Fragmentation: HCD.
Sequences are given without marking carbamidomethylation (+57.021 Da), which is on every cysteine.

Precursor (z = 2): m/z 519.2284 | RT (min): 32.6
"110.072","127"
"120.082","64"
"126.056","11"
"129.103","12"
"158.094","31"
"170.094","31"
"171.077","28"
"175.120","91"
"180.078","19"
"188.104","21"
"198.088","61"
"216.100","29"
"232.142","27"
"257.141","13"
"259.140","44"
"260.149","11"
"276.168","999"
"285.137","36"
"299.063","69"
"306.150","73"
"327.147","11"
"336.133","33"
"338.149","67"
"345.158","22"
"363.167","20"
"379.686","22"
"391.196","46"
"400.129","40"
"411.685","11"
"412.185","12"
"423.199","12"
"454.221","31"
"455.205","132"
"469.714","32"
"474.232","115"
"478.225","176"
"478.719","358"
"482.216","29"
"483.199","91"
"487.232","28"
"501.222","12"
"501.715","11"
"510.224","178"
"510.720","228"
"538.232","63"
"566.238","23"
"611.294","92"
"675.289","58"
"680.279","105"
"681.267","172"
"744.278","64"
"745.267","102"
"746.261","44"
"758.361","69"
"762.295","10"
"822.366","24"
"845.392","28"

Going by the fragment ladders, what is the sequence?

The precursor at m/z 519.2284 with charge 2+ has a neutral mass of 1036.442 Da.

y ladder, starting at 19.018 for water plus a proton, read from the C-terminus:
y1 175.120: +156.102 = R
y2 276.168: +101.048 = T
y3 391.196: +115.028 = D
y4 538.232: +147.036 = M(+15.99)
y5 675.289: +137.057 = H
y6 822.366: +147.077 = F
Last y ion to whole peptide (MH+): 215.08 = perhaps N + T, or Q + S (order unknown)

b fragments, read from the N-terminus, starting with one proton (1.007):
b2 216.100: +215.093 = perhaps N + T, or Q + S (order unknown)
b3 363.167: +147.067 = F
b 762.295: +399.128 = a gap (residues unknown)
Gap between the last b ion and the whole peptide (MH+, less water): 257.14 = perhaps E + K, or R + T (order unknown)

So far the sequence reads (215.093 Da)FHM(+15.99)DTR, with masses in place of the unread parts.

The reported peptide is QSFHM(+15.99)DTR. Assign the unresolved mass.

QS accounts for the 215.093 gap (calc. 215.091).
Peptide mass: 1036.440 Da (calculated).

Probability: 0.99
Interpreted peaks: imm H at 110.072 | imm F at 120.082 | y(1)-NH3 at 158.094 | y(1) at 175.120 | a(2) at 188.104 | b(2)-H2O at 198.088 | b(2) at 216.100 | int(FH-CO) at 257.141 | y(2)-NH3 at 259.140 | y(2) at 276.168 | int(FH) at 285.137 | y(5)-CH4SO 2+ at 306.150 | y(5) 2+ at 338.149 | b(3)-H2O at 345.158 | b(3) at 363.167 | y(6)-CH4SO 2+ at 379.686 | y(3) at 391.196 | int(HM(+15.99)D) at 400.129 | y(6) 2+ at 411.685 | y(7)-CH4SO 2+ at 423.199 | y(7) 2+ at 455.205 | y(4)-CH4SO at 474.232 | b(4)-H2O at 482.216 | b(4)-NH3 at 483.199 | p-CH4SO 2+ at 487.232 | p-H2O 2+ at 510.224 | p-NH3 2+ at 510.720 | y(4) at 538.232 | y(5)-CH4SO at 611.294 | y(5) at 675.289 | b(6)-H2O at 744.278 | b(6)-NH3 at 745.267 | y(6)-CH4SO at 758.361 | b(6) at 762.295 | y(6) at 822.366 | y(7)-CH4SO at 845.392